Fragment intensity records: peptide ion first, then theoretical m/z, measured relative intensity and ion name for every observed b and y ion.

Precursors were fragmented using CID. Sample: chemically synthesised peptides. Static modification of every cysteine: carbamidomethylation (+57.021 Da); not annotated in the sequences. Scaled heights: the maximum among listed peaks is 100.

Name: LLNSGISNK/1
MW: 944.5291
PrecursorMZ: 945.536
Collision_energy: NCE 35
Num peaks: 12
341.22 7 b3
348.19 44 y3
428.25 5 b4
461.27 13 y4
485.27 23 b5
518.29 33 y5
598.36 28 b6
605.33 67 y6
685.39 18 b7
719.37 100 y7
799.43 14 b8
832.45 15 y8

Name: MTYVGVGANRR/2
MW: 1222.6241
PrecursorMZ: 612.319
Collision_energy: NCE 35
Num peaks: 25
175.12 16 y1
233.10 13 b2
287.16 6 y5²⁺
331.22 6 y2
336.70 6 y6²⁺
365.21 23 y7²⁺
396.16 48 b3
414.74 26 y8²⁺
445.26 10 y3
495.23 23 b4
496.28 61 y9²⁺
516.30 16 y4
525.26 6 b10²⁺
546.80 39 y10²⁺
552.25 23 b5
573.32 100 y5
651.32 19 b6
672.39 19 y6
708.34 3 b7
729.41 58 y7
779.38 6 b8
828.48 16 y8
991.54 10 y9
1049.52 65 b10
1092.59 6 y10

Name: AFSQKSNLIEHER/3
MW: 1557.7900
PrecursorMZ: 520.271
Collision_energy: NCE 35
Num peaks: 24
175.12 1 y1
219.11 7 b2
221.11 2 y3²⁺
285.64 2 y4²⁺
304.16 3 y2
306.14 1 b3
342.18 6 y5²⁺
398.72 6 y6²⁺
438.73 4 b8²⁺
441.22 12 y3
455.74 2 y7²⁺
495.27 2 b9²⁺
499.26 6 y8²⁺
563.30 6 y9²⁺
570.26 37 y4
627.33 6 y10²⁺
628.33 3 b11²⁺
670.85 100 y11²⁺
683.35 12 y5
692.85 3 b12²⁺
744.38 4 y12²⁺
763.37 6 b7
796.43 1 y6
876.46 14 b8

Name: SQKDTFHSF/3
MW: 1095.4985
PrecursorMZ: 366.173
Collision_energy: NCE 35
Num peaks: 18
166.09 9 y1
216.10 10 b2
230.11 7 b4²⁺
253.12 10 y2
269.13 2 y4²⁺
280.64 8 b5²⁺
319.65 6 y5²⁺
344.19 3 b3
354.17 100 b6²⁺
390.18 5 y3
422.70 9 b7²⁺
441.21 50 y7²⁺
459.22 3 b4
466.22 15 b8²⁺
505.24 8 y8²⁺
537.25 12 y4
638.29 4 y5
753.32 1 y6

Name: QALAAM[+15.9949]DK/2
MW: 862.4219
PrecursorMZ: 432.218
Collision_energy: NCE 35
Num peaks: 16
147.11 5 y1
200.10 11 b2
240.61 2 y4²⁺
262.14 12 y2
276.13 4 y5²⁺
313.19 14 b3
332.67 35 y6²⁺
368.19 20 y7²⁺
384.22 11 b4
409.18 68 y3
480.21 100 y4
551.25 67 y5
602.30 2 b6
664.33 22 y6
717.32 3 b7
735.37 7 y7

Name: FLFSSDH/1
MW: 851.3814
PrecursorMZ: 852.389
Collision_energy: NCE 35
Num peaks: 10
261.16 9 b2
271.10 17 y2
358.14 22 y3
408.23 14 b3
445.17 51 y4
495.26 13 b4
582.29 5 b5
592.24 100 y5
697.32 53 b6
705.32 9 y6

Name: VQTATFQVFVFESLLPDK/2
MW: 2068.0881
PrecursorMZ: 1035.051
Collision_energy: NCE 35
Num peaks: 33
359.19 76 y3
472.28 32 y4
501.27 5 b5
524.29 2 y9²⁺
585.36 10 y5
647.36 3 y11²⁺
648.34 6 b6
672.39 19 y6
711.39 6 y12²⁺
776.39 11 b7
784.92 3 y13²⁺
801.44 21 y7
870.96 5 y15²⁺
875.46 31 b8
921.49 11 y16²⁺
948.50 94 y8
985.52 15 y17²⁺
1022.53 6 b9
1047.57 40 y9
1121.60 22 b10
1194.64 100 y10
1268.67 14 b11
1293.71 31 y11
1397.71 12 b12
1421.77 47 y12
1484.74 8 b13
1568.84 34 y13
1597.83 13 b14
1669.88 30 y14
1710.91 57 b15
1740.92 15 y15
1841.97 19 y16
1922.99 4 b17

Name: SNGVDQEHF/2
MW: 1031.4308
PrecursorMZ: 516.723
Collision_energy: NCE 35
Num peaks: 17
166.09 3 y1
202.08 11 b2
259.10 8 b3
303.15 6 y2
358.17 17 b4
387.67 2 y6²⁺
416.19 8 y7²⁺
432.19 12 y3
434.18 19 b8²⁺
473.20 16 b5
560.25 15 y4
601.26 2 b6
675.27 100 y5
730.30 2 b7
774.34 13 y6
831.36 52 y7
867.36 4 b8

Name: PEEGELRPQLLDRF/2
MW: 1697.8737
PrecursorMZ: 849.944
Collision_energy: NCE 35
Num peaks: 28
322.19 31 y2
356.15 2 b3
437.21 2 y3
444.75 1 y7²⁺
454.73 2 b8²⁺
518.76 1 b9²⁺
522.80 2 y8²⁺
542.21 5 b5
550.30 4 y4
575.30 3 b10²⁺
579.34 50 y9²⁺
631.84 2 b11²⁺
643.86 2 y10²⁺
655.29 3 b6
663.38 15 y5
672.38 68 y11²⁺
689.35 4 b12²⁺
736.90 100 y12²⁺
767.40 39 b13²⁺
791.44 2 y6
801.42 9 y13²⁺
811.39 23 b7
888.49 43 y7
1036.51 4 b9
1149.59 4 b10
1157.68 4 y9
1262.67 6 b11
1377.70 61 b12

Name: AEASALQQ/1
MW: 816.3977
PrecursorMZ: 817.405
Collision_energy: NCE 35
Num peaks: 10
272.12 5 b3
275.14 15 y2
359.16 2 b4
388.22 18 y3
430.19 8 b5
459.26 7 y4
543.28 42 b6
546.29 13 y5
617.33 19 y6
671.34 100 b7

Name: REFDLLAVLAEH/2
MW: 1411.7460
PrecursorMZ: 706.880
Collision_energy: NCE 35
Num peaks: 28
285.12 7 y2
286.15 2 b2
320.18 3 y6²⁺
356.16 14 y3
387.71 2 b6²⁺
423.23 10 b7²⁺
433.22 1 b3
469.24 25 y4
472.76 15 b8²⁺
529.31 14 b9²⁺
548.25 73 b4
564.82 5 b10²⁺
568.31 11 y5
628.83 3 y11²⁺
629.35 8 b11²⁺
639.35 13 y6
661.33 10 b5
752.43 4 y7
774.41 14 b6
845.45 34 b7
865.51 64 y8
944.52 67 b8
980.54 1 y9
1057.60 40 b9
1127.61 1 y10
1128.64 46 b10
1256.65 2 y11
1257.68 100 b11

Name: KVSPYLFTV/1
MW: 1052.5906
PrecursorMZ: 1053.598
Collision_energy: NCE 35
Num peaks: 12
315.20 1 b3
366.20 1 y3
412.26 1 b4
479.29 2 y4
575.32 8 b5
642.35 2 y5
688.40 44 b6
739.40 64 y6
826.43 29 y7
835.47 100 b7
925.50 3 y8
936.52 59 b8

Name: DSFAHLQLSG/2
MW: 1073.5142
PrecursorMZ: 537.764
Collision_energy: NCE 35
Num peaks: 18
163.07 8 y2
203.07 1 b2
276.16 11 y3
400.19 1 b7²⁺
404.21 2 y4
421.17 2 b4
436.73 4 y8²⁺
456.73 20 b8²⁺
480.25 2 y9²⁺
500.25 100 b9²⁺
517.30 2 y5
558.23 2 b5
654.36 2 y6
671.31 4 b6
725.39 4 y7
799.37 32 b7
872.46 3 y8
912.46 48 b8

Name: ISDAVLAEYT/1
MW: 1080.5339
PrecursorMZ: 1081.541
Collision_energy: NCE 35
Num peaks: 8
486.26 6 b5
596.29 6 y5
599.34 10 b6
670.38 13 b7
695.36 8 y6
766.40 17 y7
799.42 47 b8
962.48 100 b9